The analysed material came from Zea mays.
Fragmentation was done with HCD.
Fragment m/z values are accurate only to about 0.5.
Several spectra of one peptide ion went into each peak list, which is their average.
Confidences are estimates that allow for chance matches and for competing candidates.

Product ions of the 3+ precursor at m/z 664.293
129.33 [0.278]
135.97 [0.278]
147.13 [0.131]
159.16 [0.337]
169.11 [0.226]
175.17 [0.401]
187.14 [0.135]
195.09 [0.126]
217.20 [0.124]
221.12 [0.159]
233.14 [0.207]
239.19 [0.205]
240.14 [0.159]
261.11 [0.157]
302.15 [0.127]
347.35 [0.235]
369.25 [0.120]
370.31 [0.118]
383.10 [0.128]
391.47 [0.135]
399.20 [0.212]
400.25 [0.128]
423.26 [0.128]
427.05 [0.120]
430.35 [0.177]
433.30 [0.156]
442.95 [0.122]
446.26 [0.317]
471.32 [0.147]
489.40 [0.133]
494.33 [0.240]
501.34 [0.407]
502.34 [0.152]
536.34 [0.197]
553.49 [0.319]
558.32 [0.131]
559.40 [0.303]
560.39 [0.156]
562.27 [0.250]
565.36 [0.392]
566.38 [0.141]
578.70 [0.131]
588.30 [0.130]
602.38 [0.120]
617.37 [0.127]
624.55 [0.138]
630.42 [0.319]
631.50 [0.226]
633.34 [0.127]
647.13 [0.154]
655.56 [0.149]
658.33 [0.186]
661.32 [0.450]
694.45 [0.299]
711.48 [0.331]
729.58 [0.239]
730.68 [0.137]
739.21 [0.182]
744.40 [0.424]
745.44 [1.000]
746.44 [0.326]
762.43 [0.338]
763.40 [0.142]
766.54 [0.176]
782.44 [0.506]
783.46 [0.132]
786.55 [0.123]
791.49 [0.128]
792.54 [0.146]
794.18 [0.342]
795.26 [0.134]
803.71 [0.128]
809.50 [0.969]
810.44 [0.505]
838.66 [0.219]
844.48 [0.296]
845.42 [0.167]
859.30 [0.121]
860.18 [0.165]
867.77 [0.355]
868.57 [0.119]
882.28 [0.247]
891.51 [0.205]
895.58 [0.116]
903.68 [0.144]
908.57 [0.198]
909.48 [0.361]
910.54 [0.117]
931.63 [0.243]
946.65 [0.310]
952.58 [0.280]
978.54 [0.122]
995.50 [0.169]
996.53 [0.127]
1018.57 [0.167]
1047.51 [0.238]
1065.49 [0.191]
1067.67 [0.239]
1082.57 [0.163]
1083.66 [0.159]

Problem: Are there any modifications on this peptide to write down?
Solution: Yes. Mods: carbamidomethylation on C3 and oxidation on M14.

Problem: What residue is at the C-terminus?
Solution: That is arginine (R).

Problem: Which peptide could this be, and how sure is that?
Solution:
#1 THC(+57.02)YVTFSSVDEAM(+15.99)ATR [99%]

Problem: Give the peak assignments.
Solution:
  175.17 y1
  239.19 b2
  347.35 y3
  399.20 b3
  494.33 y4
  562.27 b4
  565.36 y5
  566.38 y5 isotope
  633.34 a5
  661.32 b5
  694.45 y6
  744.40 b6-18
  762.43 b6
  763.40 b6 isotope
  809.50 y7
  810.44 y7 isotope
  891.51 y8-17 or b7-18
  908.57 y8
  909.48 b7
  910.54 b7 isotope
  995.50 y9
  1065.49 b9-18 or y10-17
  1082.57 y10

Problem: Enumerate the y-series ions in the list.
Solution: y1, y3, y4, y5, y6, y7, y8, y9 and y10.

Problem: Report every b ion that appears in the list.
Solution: b2, b3, b4, b5, b6 and b7.